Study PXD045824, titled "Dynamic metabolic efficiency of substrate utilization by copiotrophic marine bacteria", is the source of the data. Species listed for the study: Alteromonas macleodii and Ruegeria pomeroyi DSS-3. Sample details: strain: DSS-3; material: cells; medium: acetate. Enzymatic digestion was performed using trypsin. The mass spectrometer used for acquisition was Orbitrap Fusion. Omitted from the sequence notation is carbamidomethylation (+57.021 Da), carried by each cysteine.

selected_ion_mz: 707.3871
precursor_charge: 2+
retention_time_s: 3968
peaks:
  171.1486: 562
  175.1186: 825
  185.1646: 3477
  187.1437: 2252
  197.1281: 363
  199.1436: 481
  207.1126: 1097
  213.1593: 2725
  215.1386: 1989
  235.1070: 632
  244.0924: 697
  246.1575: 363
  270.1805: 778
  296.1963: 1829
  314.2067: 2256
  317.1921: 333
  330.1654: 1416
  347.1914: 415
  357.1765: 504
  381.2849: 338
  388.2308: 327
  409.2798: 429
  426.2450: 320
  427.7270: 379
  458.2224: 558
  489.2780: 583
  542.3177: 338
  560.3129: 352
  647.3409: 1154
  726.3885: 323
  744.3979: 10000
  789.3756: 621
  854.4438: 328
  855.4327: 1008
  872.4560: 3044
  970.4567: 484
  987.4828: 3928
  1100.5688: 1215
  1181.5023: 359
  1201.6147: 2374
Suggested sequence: VITLDQPSATAAAR (90%)
Molecular formula: C60H104N18O21
Calculated mass: 1412.7623 Da
Explained intensity: 89%
Precursor neutral mass: 1412.760 Da
Residues the ladder does not order: V1-I2
Peaks accounted for: [(175.1186, "y1"), (185.1646, "a2"), (187.1437, "int(IT-CO)"), (197.1281, "int(IT-H2O)"), (213.1593, "b2"), (215.1386, "int(IT)"), (244.0924, "int(DQ)"), (246.1575, "y2"), (296.1963, "b3-H2O"), (314.2067, "b3"), (317.1921, "y3"), (330.1654, "int(TLD)"), (357.1765, "int(LDQ)"), (388.2308, "y4"), (409.2798, "b4-H2O"), (427.7270, "y9-H2O++"), (458.2224, "int(TLDQ)"), (489.2780, "y5"), (542.3177, "b5"), (560.3129, "y6"), (647.3409, "y7"), (726.3885, "y8-H2O"), (744.3979, "y8"), (854.4438, "y9-H2O"), (855.4327, "y9-NH3"), (872.4560, "y9"), (970.4567, "y10-NH3"), (987.4828, "y10"), (1100.5688, "y11"), (1201.6147, "y12")]